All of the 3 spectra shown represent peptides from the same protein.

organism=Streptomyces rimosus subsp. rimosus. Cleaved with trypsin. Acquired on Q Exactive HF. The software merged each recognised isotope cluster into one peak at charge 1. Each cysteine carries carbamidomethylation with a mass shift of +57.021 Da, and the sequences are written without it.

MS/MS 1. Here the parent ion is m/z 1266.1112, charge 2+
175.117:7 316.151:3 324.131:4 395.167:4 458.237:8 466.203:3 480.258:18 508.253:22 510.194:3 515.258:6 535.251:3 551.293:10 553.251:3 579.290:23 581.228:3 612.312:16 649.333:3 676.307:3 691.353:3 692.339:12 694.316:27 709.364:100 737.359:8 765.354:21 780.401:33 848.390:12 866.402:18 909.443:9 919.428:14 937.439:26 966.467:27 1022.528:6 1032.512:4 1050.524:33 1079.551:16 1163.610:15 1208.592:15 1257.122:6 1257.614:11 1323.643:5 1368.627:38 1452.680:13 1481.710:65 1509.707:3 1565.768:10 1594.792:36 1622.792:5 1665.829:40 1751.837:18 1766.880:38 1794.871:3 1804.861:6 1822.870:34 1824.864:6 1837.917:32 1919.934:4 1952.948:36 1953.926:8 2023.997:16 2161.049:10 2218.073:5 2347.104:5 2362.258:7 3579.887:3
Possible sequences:
* LAEGHADATAILCELGEAPPGPGER	confident
Marked peaks: 175.117 -> y1; 458.237 -> y4; 515.258 -> y5; 612.312 -> y6; 709.364 -> y7; 780.401 -> y8; 909.443 -> y9; 966.467 -> y10; 1079.551 -> y11; 1208.592 -> y12; 1368.627 -> y13; 1481.710 -> y14; 1594.792 -> y15; 1665.829 -> y16; 1766.880 -> y17; 1837.917 -> y18; 1952.948 -> y19; 2023.997 -> y20; 2161.049 -> y21; 2218.073 -> y22; 2347.104 -> y23; 508.253 -> b5; 579.290 -> b6; 694.316 -> b7; 765.354 -> b8; 866.402 -> b9; 937.439 -> b10; 1050.524 -> b11; 1163.610 -> b12; 1323.643 -> b13; 1452.680 -> b14; 1565.768 -> b15; 1622.792 -> b16; 1751.837 -> b17; 1822.870 -> b18; 1919.934 -> b19; 691.353 -> y7-H2O; 692.339 -> y7-NH3; 676.307 -> b7-H2O; 848.390 -> b9-H2O; 919.428 -> b10-H2O; 1032.512 -> b11-H2O; 1804.861 -> b18-H2O; 480.258 -> a5; 551.293 -> a6; 737.359 -> a8; 1022.528 -> a11; 1794.871 -> a18; 1257.122 -> precursor-H2O 2+; 1257.614 -> precursor-NH3 2+; 324.131 -> internal EGH; 395.167 -> internal AEGH; 535.251 -> internal PPGPGE

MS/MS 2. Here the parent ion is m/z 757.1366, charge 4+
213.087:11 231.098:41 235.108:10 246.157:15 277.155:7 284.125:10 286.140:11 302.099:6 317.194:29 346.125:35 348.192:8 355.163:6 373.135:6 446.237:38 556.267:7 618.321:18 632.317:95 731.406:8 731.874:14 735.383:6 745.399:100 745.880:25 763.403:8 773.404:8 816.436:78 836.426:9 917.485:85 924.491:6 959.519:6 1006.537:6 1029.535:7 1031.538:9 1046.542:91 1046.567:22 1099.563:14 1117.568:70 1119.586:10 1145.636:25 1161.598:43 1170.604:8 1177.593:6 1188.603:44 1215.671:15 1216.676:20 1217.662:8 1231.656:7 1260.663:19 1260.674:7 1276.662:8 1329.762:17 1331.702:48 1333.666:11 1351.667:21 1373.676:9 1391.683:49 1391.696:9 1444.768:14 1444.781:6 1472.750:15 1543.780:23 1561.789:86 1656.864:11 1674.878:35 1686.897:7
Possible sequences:
* TEDPLTAAHLGAVDVALYAAETALWEAAR	confident
Marked peaks: 246.157 -> y2; 317.194 -> y3; 446.237 -> y4; 632.317 -> y5; 745.399 -> y6; 816.436 -> y7; 917.485 -> y8; 1117.568 -> y10; 1188.603 -> y11; 1351.667 -> y12; 731.874 -> y28 4+; 231.098 -> b2; 346.125 -> b3; 556.267 -> b5; 1177.593 -> b12; 1276.662 -> b13; 1391.683 -> b14; 745.880 -> b15 2+; 1561.789 -> b16; 1674.878 -> b17; 1099.563 -> y10-H2O; 1333.666 -> y12-H2O; 1331.702 -> y26-H2O 2+; 213.087 -> b2-H2O; 1373.676 -> b14-H2O; 1472.750 -> b15-H2O; 1543.780 -> b16-H2O; 1656.864 -> b17-H2O; 235.108 -> internal YA; 277.155 -> internal LY; 286.140 -> internal AVD; 348.192 -> internal ALY

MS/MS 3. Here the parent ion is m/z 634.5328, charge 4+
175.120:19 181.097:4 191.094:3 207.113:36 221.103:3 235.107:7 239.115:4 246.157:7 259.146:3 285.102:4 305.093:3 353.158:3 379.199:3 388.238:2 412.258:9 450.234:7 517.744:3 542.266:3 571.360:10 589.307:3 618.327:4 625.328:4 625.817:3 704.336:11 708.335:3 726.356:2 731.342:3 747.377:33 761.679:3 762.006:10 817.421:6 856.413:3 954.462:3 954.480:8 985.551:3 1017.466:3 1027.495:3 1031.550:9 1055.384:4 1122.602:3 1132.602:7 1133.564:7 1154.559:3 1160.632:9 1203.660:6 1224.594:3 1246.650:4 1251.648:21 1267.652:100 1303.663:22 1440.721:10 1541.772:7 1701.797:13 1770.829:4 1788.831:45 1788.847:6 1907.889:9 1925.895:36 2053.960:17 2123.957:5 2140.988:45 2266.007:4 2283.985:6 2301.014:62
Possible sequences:
* AYCSGAHSCTHGLVTADTEEGRR	confident
Marked peaks: 175.120 -> y1; 388.238 -> y3; 259.146 -> y4 2+; 747.377 -> y6; 517.744 -> y9 2+; 1133.564 -> y10; 1246.650 -> y11; 1303.663 -> y12; 1440.721 -> y13; 1541.772 -> y14; 1701.797 -> y15; 1788.831 -> y16; 1925.895 -> y17; 2053.960 -> y19; 1027.495 -> y19 2+; 2140.988 -> y20; 2301.014 -> y21; 235.107 -> b2; 1017.466 -> y9-NH3; 1770.829 -> y16-H2O; 1907.889 -> y17-H2O; 2123.957 -> y20-NH3; 2283.985 -> y21-NH3; 207.113 -> a2; 221.103 -> internal TH-H2O; 239.115 -> internal TH; 305.093 -> internal CSG; 353.158 -> internal SGAH

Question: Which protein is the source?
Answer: Acyl-CoA dehydrogenase, middle domain (SRIMR7_00525, A0ABY3YSB8).

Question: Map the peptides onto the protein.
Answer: LAEGHADATAILCELGEAPPGPGER (63-87), AYCSGAHSCTHGLVTADTEEGRR (116-138), TEDPLTAAHLGAVDVALYAAETALWEAAR (219-247).

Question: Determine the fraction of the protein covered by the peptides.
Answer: 77/344 residues (22%).